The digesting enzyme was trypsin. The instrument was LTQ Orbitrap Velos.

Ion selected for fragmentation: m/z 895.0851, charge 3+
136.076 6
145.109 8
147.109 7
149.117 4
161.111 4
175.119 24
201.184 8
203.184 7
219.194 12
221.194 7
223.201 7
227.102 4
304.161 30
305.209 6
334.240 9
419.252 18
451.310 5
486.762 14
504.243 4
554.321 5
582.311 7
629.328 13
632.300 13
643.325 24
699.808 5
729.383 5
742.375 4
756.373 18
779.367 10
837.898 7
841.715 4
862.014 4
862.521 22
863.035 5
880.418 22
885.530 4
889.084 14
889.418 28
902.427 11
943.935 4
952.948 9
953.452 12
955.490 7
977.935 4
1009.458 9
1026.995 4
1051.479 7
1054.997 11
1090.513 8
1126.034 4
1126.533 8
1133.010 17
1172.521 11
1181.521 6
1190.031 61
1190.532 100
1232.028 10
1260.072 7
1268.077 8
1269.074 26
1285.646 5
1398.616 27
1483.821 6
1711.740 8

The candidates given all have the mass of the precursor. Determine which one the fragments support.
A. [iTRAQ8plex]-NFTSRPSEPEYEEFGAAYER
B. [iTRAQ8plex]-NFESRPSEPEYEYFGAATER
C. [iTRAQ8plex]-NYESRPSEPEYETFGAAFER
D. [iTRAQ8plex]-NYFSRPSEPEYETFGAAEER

D, sequence [iTRAQ8plex]-NYFSRPSEPEYETFGAAEER. Matched b and y ions per candidate: 6 for A, 5 for B, 8 for C and 27 for D.

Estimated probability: 0.99
Assignments: 304.161 y2 | 889.418 prec-NH3+++ | 1398.616 y12 | 643.325 b8++ | 175.119 y1 | 880.418 y8 | 756.373 b10++ | 419.252 b1 | 1133.010 y19++ | 486.762 b5++ | 889.084 prec-H2O+++ | 632.300 y6 | 953.452 b13++ isotope | 1172.521 y10 | 1054.997 b15++ | 902.427 b12++ | 779.367 y7 | 1009.458 y9 | 952.948 b13++ | 1711.740 y15 | 1090.513 b16++ | 1126.533 b17++ isotope | 1051.479 y18++ | 837.898 b11++ | 955.490 b5-NH3 | 582.311 b2 | 136.076 imm(Y) | 729.383 b3 | 1285.646 b8 | 554.321 a2 | 699.808 y12++ | 1126.034 b17++ | 977.935 y17++ | 227.102 internal EP | 943.935 b13-H2O++ | 504.243 y4